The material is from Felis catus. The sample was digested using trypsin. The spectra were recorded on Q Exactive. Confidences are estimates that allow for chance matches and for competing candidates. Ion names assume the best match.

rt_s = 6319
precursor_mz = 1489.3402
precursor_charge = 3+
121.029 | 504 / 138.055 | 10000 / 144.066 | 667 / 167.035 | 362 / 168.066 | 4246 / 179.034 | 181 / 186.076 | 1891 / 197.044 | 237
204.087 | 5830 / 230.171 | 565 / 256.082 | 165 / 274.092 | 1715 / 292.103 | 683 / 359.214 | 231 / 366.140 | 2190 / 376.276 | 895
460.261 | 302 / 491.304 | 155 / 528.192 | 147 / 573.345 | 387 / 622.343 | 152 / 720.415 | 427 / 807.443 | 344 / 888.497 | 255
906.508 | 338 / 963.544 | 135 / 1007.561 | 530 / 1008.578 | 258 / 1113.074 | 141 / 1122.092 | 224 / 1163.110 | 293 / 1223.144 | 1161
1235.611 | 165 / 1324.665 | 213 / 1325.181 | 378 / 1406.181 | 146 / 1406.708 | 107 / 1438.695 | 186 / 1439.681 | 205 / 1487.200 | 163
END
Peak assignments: ox HexNAc fragment at 138.055, ox HexNAc at 204.087, ox HexNAc-2H2O at 168.066, ox HexHexNAc at 366.140, ox HexNAc-H2O at 186.076, Y1 2+ at 1223.144, y1 at 376.276, ox HexNAc fragment at 144.066, whole tag at 230.171, b7 at 1007.561, b4 at 720.415, b3 at 573.345, b5 at 807.443, b6 at 906.508, b2 at 460.261, b6-H2O at 888.497, b1 at 359.214, Y2 2+ at 1324.665, y2 at 491.304, y3 at 622.343, ox Hex2HexNAc at 528.192
Candidate sequences:
- (+229.16)-ETLFSVTPGLNMTMDK(+229.16) plus an N-glycan near 2223 Da; its composition is open, taking the precursor as the M+1 isotope peak [0.90]